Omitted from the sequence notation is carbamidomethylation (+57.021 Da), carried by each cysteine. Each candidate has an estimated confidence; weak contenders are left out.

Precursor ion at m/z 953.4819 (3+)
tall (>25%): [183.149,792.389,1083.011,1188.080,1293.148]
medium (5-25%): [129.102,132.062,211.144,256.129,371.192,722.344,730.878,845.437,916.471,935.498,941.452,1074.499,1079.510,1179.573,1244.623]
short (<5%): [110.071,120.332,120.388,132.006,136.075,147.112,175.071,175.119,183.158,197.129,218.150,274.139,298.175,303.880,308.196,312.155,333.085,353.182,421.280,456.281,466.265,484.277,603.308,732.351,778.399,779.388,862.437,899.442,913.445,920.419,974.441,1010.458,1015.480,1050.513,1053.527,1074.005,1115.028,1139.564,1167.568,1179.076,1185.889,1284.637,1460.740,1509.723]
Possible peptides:
#1 SSVPIPIPADTRDNEVNHALEQQEAK (99%)
Mods: none
Molecular formula: C121H196N36O44
Calculated monoisotopic mass: 2857.4206 Da
Error: +1.1 ppm
Matched intensity: 77%
Organism: Homo sapiens
Order taken from the database: P8-D10, T11-D13, N14-V16, Q22-E24
Peak labels: y1 = 147.112, y2 = 218.150, y5 = 603.308, y6 = 732.351, y7 = 845.437, y8 = 916.471, y9 = 1053.527, y10 = 1167.568, y13 = 1509.723, y16++ = 941.452, y19++ = 1083.011, y20++ = 1139.564, y21++ = 1188.080, y22++ = 1244.623, y23++ = 1293.148, y23+++ = 862.437, b2 = 175.071, b3 = 274.139, b4 = 371.192, b5 = 484.277, y1-H2O = 129.102, y8-NH3 = 899.442, y19-H2O++ = 1074.005, y19-NH3++ = 1074.499, y21-H2O++ = 1179.076, y21-NH3++ = 1179.573, y23-NH3++ = 1284.637, b3-H2O = 256.129, b4-H2O = 353.182, b5-H2O = 466.265, a5 = 456.281, int(PI-CO) = 183.149, int(VP) = 197.129, int(PI) = 211.144, int(PIP) = 308.196, int(PIPI) = 421.280, imm H = 110.071

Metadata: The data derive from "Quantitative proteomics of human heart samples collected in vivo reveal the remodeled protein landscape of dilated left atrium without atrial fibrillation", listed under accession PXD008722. This sample is of Homo sapiens origin. Recorded for this sample: material: right atrium biopsy; clinical group: mitral valve regurgitation; fraction: 4. The proteins underwent trypsin digestion. Acquisition: HCD on Q Exactive.